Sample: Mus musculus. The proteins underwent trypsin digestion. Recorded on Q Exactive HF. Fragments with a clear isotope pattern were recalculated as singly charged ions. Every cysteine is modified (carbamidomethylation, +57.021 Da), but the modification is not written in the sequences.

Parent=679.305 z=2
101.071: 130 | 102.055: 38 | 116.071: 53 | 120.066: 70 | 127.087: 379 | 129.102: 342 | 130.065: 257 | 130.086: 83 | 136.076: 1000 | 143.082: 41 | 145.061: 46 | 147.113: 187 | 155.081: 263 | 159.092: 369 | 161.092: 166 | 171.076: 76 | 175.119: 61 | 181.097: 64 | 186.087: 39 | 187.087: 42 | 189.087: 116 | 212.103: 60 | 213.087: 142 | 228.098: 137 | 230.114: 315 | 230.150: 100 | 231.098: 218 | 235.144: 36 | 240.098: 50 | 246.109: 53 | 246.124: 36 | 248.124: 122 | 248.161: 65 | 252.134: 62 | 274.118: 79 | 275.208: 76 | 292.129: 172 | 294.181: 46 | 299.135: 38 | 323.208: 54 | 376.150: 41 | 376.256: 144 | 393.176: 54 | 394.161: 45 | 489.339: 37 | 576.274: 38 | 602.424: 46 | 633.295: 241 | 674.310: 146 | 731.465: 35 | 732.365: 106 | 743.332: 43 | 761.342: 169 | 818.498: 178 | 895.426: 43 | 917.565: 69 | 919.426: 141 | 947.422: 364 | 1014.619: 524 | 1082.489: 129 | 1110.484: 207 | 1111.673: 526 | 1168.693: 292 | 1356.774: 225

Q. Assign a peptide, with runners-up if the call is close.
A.
- SRTEAESWYQT (0.98)

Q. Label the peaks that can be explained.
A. 101.07 is imm(Q) | 102.06 is y1-H2O | 120.07 is y1 | 136.08 is imm(Y) | 159.09 is imm(W) | 230.11 is y2-H2O | 231.10 is y2-NH3 | 248.12 is y2 | 393.18 is y3-H2O | 394.16 is y3-NH3 | 674.31 is b6 | 743.33 is b7-H2O | 761.34 is b7 | 919.43 is a8 | 947.42 is b8 | 1082.49 is a9 | 1110.48 is b9

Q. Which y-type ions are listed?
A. y1 and y2.